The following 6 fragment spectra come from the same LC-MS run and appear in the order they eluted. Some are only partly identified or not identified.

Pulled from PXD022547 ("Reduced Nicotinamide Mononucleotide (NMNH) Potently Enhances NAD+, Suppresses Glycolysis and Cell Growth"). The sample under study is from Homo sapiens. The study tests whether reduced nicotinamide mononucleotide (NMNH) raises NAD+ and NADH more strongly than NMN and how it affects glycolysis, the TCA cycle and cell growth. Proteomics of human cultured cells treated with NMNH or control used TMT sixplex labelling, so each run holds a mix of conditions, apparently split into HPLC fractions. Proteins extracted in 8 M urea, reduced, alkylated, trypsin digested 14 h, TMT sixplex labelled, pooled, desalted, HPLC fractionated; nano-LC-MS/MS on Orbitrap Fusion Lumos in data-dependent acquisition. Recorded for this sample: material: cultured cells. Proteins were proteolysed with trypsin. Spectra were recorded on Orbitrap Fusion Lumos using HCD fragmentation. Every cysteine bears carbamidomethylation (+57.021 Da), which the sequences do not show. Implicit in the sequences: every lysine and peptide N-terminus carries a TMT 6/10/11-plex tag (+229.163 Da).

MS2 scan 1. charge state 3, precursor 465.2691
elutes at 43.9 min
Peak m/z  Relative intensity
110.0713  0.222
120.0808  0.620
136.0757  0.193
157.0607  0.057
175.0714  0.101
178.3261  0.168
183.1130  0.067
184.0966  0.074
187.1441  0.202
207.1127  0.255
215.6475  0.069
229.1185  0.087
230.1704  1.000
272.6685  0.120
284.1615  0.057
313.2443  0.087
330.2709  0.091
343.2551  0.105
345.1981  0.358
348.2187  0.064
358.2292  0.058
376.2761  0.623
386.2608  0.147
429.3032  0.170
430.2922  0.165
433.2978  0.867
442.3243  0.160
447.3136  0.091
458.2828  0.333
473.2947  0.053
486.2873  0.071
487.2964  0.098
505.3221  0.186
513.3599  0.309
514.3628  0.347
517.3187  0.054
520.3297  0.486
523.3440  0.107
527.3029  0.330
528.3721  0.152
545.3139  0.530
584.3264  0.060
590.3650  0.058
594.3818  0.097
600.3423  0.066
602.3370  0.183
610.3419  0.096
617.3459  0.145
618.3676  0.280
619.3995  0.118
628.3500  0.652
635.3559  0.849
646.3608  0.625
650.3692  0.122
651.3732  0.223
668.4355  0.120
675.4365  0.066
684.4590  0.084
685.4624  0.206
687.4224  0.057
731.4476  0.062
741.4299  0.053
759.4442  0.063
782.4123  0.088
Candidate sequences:
  DISTLN[Deamidated]SGK: confident, 99%
PTMs: deamidation on N6
Intensity explained: 54%
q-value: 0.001
Marked peaks: [(229.1185, "int LN[Deamidated]"), (230.1704, "cleaved tag"), (345.1981, "b1"), (376.2761, "y1"), (433.2978, "y2"), (458.2828, "b2"), (517.3187, "a3"), (520.3297, "y3"), (527.3029, "b3-H2O"), (545.3139, "b3"), (617.3459, "y4-H2O"), (618.3676, "a4"), (628.3500, "b4-H2O"), (635.3559, "y4"), (646.3608, "b4"), (731.4476, "a5"), (741.4299, "b5-H2O"), (759.4442, "b5")]

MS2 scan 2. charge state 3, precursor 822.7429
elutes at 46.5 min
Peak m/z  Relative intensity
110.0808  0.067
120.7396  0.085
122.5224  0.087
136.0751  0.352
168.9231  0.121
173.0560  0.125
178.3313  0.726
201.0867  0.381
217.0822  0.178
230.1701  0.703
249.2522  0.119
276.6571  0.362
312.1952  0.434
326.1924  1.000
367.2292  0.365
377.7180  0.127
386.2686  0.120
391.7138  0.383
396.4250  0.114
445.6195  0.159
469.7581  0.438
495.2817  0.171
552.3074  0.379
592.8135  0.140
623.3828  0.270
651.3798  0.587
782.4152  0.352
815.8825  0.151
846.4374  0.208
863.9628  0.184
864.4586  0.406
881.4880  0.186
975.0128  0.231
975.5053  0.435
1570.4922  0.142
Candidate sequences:
  HQGVMVGMGQKDSYVGDEA: fairly confident, 90%
PTMs: only the fixed ones
Intensity explained: 65%
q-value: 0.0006
Cleavage: one end was not made by the enzyme
Marked peaks: [(136.0751, "imm Y"), (173.0560, "int GD"), (201.0867, "y2-H2O"), (230.1701, "cleaved tag"), (276.6571, "b3++"), (326.1924, "b4++"), (367.2292, "b1"), (391.7138, "b5++"), (469.7581, "b7++"), (495.2817, "b2"), (552.3074, "b3"), (623.3828, "a4"), (651.3798, "b4"), (782.4152, "b5"), (863.9628, "b12++"), (864.4586, "b6-NH3"), (881.4880, "b6")]

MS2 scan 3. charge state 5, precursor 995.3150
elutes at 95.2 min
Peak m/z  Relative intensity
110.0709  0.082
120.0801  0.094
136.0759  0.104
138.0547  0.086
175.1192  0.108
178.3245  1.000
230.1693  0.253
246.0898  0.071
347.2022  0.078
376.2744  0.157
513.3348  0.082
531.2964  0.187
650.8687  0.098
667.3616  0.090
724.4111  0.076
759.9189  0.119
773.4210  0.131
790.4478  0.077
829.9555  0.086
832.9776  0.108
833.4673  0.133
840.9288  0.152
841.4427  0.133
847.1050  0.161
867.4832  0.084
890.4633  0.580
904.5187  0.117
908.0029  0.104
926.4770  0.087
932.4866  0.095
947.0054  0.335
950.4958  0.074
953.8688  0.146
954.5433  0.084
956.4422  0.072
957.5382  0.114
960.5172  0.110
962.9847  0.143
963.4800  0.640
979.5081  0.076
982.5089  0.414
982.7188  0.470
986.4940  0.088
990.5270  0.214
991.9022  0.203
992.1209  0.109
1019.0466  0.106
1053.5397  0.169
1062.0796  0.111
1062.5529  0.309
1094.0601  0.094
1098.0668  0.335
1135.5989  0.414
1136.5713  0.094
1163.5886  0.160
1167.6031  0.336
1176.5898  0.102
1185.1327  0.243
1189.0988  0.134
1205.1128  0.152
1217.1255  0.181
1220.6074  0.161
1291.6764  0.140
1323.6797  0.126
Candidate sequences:
  SVDYPCLLRPSYVLSGSAMNVVFSEDEM[Oxidation]KKFLEEATR at M+1: fairly confident, 90%
PTMs: oxidation on M28
Intensity explained: 43%
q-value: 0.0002
Marked peaks: [(120.0801, "imm F"), (136.0759, "imm Y"), (175.1192, "y1"), (230.1693, "cleaved tag"), (347.2022, "y3"), (531.2964, "b3"), (667.3616, "b9++"), (840.9288, "b12++"), (890.4633, "b13++"), (926.4770, "y19+++"), (947.0054, "b14++"), (990.5270, "b15++"), (1019.0466, "b16++"), (1053.5397, "b17-H2O++"), (1062.5529, "b17++"), (1094.0601, "y14++"), (1098.0668, "b18++"), (1135.5989, "y15-CH4SO++"), (1163.5886, "b19++"), (1167.6031, "y15++"), (1185.1327, "y16-CH4SO++"), (1217.1255, "y16++"), (1220.6074, "b20++"), (1323.6797, "y18++")]

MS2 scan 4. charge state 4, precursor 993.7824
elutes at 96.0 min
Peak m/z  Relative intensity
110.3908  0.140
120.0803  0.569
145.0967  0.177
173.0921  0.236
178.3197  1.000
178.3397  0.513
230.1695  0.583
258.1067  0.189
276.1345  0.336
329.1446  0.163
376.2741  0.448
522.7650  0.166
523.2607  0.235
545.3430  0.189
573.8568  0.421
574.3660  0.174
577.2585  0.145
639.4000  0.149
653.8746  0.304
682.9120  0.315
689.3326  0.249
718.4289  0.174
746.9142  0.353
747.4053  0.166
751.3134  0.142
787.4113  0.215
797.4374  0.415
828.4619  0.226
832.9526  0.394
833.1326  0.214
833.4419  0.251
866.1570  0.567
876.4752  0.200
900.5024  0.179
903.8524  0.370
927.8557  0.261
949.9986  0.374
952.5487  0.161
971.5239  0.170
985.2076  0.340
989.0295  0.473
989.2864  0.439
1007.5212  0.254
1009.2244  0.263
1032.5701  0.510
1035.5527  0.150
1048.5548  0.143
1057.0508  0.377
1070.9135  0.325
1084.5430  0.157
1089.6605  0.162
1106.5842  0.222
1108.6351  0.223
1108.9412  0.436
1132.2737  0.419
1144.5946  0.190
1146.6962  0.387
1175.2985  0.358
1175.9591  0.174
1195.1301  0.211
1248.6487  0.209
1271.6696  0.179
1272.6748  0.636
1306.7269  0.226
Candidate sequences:
  TIYEKLASAFTEEQAVLYN[Deamidated]QRVEEISPNIR at M+1: doubtful, 30%
  TIYEKLASAFTEEQAVLYNQ[Deamidated]RVEEISPNIR at M+1: doubtful, 15%
  TIYEKLASAFTEEQ[Deamidated]AVLYNQRVEEISPNIR at M+1: doubtful, 5%
Marked peaks (top candidate): [(120.0803, "imm F"), (230.1695, "cleaved tag"), (639.4000, "b7++"), (682.9120, "b8++"), (718.4289, "b9++"), (828.4619, "y7"), (971.5239, "b13++"), (989.0295, "prec-H2O++++"), (989.2864, "prec-NH3++++"), (1035.5527, "b14++"), (1048.5548, "b23+++"), (1144.5946, "y19++")]

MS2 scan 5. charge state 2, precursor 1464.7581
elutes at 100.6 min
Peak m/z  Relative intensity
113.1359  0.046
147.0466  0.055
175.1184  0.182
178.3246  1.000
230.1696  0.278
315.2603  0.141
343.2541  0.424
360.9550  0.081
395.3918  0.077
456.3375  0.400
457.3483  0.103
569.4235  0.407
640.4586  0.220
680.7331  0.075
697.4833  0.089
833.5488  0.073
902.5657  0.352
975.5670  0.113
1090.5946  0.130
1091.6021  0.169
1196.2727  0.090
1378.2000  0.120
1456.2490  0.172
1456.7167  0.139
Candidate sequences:
  LLLAGYDDFNCNVWDALKADR at M+1: fairly confident, 90%
PTMs: only the fixed ones
Intensity explained: 59%
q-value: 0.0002
Marked peaks: [(175.1184, "y1"), (230.1696, "cleaved tag"), (315.2603, "a1"), (343.2541, "b1"), (456.3375, "b2"), (569.4235, "b3"), (640.4586, "b4"), (697.4833, "b5"), (902.5657, "y6"), (975.5670, "b7"), (1090.5946, "b8"), (1091.6021, "b8 iso1")]

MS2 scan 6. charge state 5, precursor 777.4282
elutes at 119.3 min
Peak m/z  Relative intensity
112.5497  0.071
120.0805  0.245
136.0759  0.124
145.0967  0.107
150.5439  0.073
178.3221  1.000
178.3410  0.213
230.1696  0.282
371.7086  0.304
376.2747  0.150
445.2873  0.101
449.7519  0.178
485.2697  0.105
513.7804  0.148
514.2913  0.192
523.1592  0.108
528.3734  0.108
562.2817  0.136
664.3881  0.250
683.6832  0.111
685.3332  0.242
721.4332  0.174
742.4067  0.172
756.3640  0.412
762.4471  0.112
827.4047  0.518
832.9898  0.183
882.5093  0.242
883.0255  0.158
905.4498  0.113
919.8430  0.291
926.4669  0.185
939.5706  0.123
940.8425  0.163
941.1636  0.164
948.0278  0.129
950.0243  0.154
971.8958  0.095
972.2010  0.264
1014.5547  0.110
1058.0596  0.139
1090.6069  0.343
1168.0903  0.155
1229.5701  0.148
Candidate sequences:
  HFIDVGAGVIDEDYRGNVGVVLFNFGKEK at M+1: fairly confident, 90%
PTMs: only the fixed ones
Intensity explained: 30%
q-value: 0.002
Marked peaks: [(120.0805, "imm F"), (136.0759, "imm Y"), (230.1696, "cleaved tag"), (371.7086, "b4++"), (376.2747, "y1"), (449.7519, "b6++"), (485.2697, "b7++"), (513.7804, "b8++"), (514.2913, "b2"), (664.3881, "y7++"), (742.4067, "b4"), (762.4471, "y16+++"), (919.8430, "y20+++"), (1014.5547, "y24+++")]